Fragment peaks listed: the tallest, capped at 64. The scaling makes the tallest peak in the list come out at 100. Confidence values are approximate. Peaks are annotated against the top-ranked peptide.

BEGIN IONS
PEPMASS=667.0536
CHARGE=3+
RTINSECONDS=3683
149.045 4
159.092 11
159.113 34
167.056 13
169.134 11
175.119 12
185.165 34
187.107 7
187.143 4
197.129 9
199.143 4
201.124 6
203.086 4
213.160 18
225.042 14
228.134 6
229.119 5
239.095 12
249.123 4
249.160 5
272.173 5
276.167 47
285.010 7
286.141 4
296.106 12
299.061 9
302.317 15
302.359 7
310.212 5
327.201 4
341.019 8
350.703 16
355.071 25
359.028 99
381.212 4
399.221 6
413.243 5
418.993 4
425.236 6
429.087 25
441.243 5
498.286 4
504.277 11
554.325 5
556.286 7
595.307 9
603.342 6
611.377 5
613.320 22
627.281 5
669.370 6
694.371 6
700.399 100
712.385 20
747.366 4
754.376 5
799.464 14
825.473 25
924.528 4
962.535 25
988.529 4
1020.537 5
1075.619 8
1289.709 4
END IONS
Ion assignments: 175.119 y1 +R; 276.167 y2 +T; 504.277 y4 +ID; 603.342 y5 +V; 700.399 y6 +P; 350.703 y6++; 799.464 y7 +V; 962.535 y8 +Y; 1075.619 y9 +I; 1289.709 y11 +DV; 213.160 b2 +IV; 310.212 b3 +P; 498.286 b5 +TS; 611.377 b6 +L; 825.473 b8 +VD; 924.528 b9 +V; 185.165 a2; 169.134 int VP-CO; 197.129 int VP; 201.124 int SL; 229.119 int ID; 286.141 int PTS; 399.221 int PTSL; 425.236 int PVID; 613.320 int PTSLVD
Sequence: IVPTSLVDVIYVPVIDTR - almost certain
PTMs: none; Formula: C93H155N21O27; Error: -0.6 ppm; Backbone bonds with an ion: 14 of 17; Stretches of unproven order: I1-V2, T4-S5, I15-D16

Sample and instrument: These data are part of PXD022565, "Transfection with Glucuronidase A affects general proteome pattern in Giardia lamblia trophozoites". Organism: Giardia duodenalis assemblage B. Sample conditions: strain: WBC6; material: trophozoites; genotype: wild type (untransfected); medium: modified TYI-S-33. The peptides result from digestion with trypsin. MS instrument: Q Exactive HF | fragmentation: HCD.